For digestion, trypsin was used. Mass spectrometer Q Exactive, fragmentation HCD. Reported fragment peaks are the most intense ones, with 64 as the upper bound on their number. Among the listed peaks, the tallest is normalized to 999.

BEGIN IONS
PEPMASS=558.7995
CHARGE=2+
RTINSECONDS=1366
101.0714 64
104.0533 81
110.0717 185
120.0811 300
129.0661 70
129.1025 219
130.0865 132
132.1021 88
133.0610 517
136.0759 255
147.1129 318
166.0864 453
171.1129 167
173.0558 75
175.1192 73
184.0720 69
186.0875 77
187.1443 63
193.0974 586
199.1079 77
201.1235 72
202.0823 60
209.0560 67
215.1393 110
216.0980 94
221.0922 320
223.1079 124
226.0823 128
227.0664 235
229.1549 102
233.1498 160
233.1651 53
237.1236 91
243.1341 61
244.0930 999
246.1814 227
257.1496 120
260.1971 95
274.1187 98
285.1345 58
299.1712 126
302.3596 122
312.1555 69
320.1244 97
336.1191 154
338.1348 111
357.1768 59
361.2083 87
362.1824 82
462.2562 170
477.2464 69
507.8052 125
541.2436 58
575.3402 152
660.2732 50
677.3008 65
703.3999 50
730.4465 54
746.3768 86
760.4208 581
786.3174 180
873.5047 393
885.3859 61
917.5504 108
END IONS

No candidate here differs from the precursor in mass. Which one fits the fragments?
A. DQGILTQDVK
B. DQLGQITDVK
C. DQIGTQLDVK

B, namely DQLGQITDVK. b and y ions that find a matching peak: 6 for A, 10 for B and 8 for C.

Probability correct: 99%
Annotation: y1 (147.1129), y2 (246.1814), y3 (361.2083), y4 (462.2562), y5 (575.3402), y6 (703.3999), y7 (760.4208), y8 (873.5047), b2 (244.0930), b3 (357.1768), y1-H2O (129.1025), y1-NH3 (130.0865), y2-NH3 (229.1549), b2-H2O (226.0823), b2-NH3 (227.0664), a2 (216.0980), QLG internal (299.1712), imm(Q) (101.0714)